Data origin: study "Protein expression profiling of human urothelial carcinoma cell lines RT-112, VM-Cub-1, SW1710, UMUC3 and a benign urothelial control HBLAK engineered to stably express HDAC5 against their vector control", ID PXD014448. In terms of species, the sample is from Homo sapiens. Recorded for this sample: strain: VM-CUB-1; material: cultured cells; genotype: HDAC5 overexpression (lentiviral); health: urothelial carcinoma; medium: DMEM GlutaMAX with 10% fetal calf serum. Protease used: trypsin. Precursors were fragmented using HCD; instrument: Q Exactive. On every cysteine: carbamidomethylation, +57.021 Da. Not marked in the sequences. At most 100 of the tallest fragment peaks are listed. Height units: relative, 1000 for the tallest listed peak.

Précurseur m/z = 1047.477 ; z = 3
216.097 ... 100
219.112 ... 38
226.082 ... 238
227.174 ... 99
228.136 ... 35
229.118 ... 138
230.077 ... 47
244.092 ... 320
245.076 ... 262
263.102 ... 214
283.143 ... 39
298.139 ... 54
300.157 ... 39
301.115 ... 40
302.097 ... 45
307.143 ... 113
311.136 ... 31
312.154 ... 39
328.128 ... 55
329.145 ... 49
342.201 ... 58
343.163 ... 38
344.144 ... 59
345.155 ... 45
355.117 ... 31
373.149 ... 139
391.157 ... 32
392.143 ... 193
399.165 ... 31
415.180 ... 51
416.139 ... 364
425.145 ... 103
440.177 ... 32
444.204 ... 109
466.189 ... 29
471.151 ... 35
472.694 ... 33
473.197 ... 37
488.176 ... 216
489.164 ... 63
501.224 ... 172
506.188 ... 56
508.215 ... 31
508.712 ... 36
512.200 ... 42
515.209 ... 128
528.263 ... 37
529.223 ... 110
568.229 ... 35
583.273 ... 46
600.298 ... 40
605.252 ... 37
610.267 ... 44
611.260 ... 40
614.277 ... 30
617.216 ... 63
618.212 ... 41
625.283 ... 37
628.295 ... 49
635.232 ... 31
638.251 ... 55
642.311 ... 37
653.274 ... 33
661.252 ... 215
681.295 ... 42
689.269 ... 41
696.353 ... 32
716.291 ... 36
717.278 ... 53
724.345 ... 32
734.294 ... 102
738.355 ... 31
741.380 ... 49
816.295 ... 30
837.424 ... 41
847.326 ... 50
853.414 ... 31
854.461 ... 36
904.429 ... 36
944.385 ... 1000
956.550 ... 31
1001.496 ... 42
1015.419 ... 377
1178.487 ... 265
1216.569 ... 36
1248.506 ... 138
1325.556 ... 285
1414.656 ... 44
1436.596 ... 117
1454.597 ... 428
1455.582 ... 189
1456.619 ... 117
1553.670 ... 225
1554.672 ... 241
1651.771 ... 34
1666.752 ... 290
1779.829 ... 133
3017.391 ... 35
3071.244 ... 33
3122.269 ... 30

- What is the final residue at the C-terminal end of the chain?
  That is lysine (K).

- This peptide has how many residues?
  The peptide has 26 residues.

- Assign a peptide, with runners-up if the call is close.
  ENFDEVVNDADIILVEFYAPWCGHCK
Reliability: secure, 99%

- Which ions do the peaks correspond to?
  307.14 → y2
444.20 → y3
501.22 → y4
661.25 → y5
847.33 → y6
944.39 → y7
472.69 → y7++
1015.42 → y8
508.22 → y8++
1178.49 → y9
1325.56 → y10
1454.60 → y11
1553.67 → y12
1666.75 → y13
1779.83 → y14
244.09 → b2
391.16 → b3
506.19 → b4
635.23 → b5
734.29 → b6
1248.51 → b11
1436.60 → y11-H2O
226.08 → b2-H2O
373.15 → b3-H2O
488.18 → b4-H2O
489.16 → b4-NH3
617.22 → b5-H2O
618.21 → b5-NH3
716.29 → b6-H2O
717.28 → b6-NH3
216.10 → a2
227.17 → internal II
229.12 → internal EV
230.08 → internal ND
245.08 → internal DE
263.10 → internal FD
283.14 → internal FY-CO
300.16 → internal ADI
301.12 → internal NDA
302.10 → internal DAD
311.14 → internal FY
329.15 → internal VND
342.20 → internal DII
344.14 → internal DEV
355.12 → internal CGH
392.14 → internal FDE
415.18 → internal DADI
416.14 → internal NDAD
515.21 → internal APWC
638.25 → internal PWCGH
473.20 → y7++ isotope
508.71 → y8++ isotope
1554.67 → y12 isotope

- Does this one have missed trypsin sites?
  Missed sites: 0.

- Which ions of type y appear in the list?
  y2, y3, y4, y5, y6, y7, y8, y9, y10, y11, y12, y13 and y14.

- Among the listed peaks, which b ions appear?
  b2, b3, b4, b5, b6 and b11.